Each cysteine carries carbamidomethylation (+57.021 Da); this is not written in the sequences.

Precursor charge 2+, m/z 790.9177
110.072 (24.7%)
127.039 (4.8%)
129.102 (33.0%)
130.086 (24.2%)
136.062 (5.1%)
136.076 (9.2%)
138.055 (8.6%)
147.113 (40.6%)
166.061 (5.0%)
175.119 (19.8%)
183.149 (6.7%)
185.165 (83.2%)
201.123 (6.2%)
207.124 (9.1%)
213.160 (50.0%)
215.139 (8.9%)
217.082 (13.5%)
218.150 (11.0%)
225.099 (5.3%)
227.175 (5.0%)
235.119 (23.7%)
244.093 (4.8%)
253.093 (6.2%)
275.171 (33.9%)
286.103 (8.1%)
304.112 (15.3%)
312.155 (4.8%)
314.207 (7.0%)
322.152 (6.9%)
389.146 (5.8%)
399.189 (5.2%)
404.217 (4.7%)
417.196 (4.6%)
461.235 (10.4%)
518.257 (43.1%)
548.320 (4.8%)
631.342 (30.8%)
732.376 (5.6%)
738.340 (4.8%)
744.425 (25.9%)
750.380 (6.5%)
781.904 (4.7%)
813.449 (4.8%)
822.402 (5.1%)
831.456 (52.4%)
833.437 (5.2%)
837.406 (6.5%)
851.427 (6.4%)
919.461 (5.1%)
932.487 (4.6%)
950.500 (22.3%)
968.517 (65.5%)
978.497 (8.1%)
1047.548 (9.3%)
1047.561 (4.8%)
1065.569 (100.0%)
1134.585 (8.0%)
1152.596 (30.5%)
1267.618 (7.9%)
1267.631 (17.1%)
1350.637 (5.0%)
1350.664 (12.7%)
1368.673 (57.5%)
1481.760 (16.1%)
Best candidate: VLTDSPHSLLGGEGAK
Match confidence: secure
Modifications: none; Molecular formula: C68H113N19O24; Backbone bonds with an ion: 15 of 15; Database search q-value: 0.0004; Neutral mass: 1579.821 Da; Residues whose order the peaks leave open: none
Fragment ions:
110.072 (24.7%) <Imm-H>
127.039 (4.8%) <none>
129.102 (33.0%) <y1-H2O>
130.086 (24.2%) <y1-NH3>
136.062 (5.1%) <none>
136.076 (9.2%) <none>
138.055 (8.6%) <none>
147.113 (40.6%) <y1>
166.061 (5.0%) <none>
175.119 (19.8%) <none>
183.149 (6.7%) <none>
185.165 (83.2%) <a2>
201.123 (6.2%) <y2-NH3>
207.124 (9.1%) <PH-CO internal>
213.160 (50.0%) <b2>
215.139 (8.9%) <LT internal>
217.082 (13.5%) <TD internal>
218.150 (11.0%) <y2>
225.099 (5.3%) <HS internal>
227.175 (5.0%) <LL internal>
235.119 (23.7%) <PH internal>
244.093 (4.8%) <GGE internal>
253.093 (6.2%) <none>
275.171 (33.9%) <y3>
286.103 (8.1%) <TDS-H2O internal>
304.112 (15.3%) <TDS internal>
312.155 (4.8%) <none>
314.207 (7.0%) <b3>
322.152 (6.9%) <SPH internal>
389.146 (5.8%) <none>
399.189 (5.2%) <none>
404.217 (4.7%) <y4>
417.196 (4.6%) <LTDS internal>
461.235 (10.4%) <y5>
518.257 (43.1%) <y6>
548.320 (4.8%) <PHSLL internal>
631.342 (30.8%) <y7>
732.376 (5.6%) <none>
738.340 (4.8%) <none>
744.425 (25.9%) <y8>
750.380 (6.5%) <b7>
781.904 (4.7%) <precursor-H2O²⁺>
813.449 (4.8%) <y9-H2O>
822.402 (5.1%) <none>
831.456 (52.4%) <y9>
833.437 (5.2%) <none>
837.406 (6.5%) <b8>
851.427 (6.4%) <none>
919.461 (5.1%) <none>
932.487 (4.6%) <b9-H2O>
950.500 (22.3%) <b9>
968.517 (65.5%) <y10>
978.497 (8.1%) <none>
1047.548 (9.3%) <none>
1047.561 (4.8%) <y11-H2O>
1065.569 (100.0%) <y11>
1134.585 (8.0%) <y12-H2O>
1152.596 (30.5%) <y12>
1267.618 (7.9%) <none>
1267.631 (17.1%) <y13>
1350.637 (5.0%) <none>
1350.664 (12.7%) <y14-H2O>
1368.673 (57.5%) <y14>
1481.760 (16.1%) <y15>

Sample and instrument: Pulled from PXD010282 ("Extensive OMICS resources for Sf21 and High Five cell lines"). Species in the dataset: Spodoptera frugiperda and Trichoplusia ni. Experimental condition: strain: Sf21; material: cells; extract: tryptic peptides, high pH reversed-phase prefractionated; method: MaxQuant Andromeda peak list, HCD FTMS. Proteolysis was carried out with trypsin. The software merged each recognised isotope cluster into one peak at charge 1.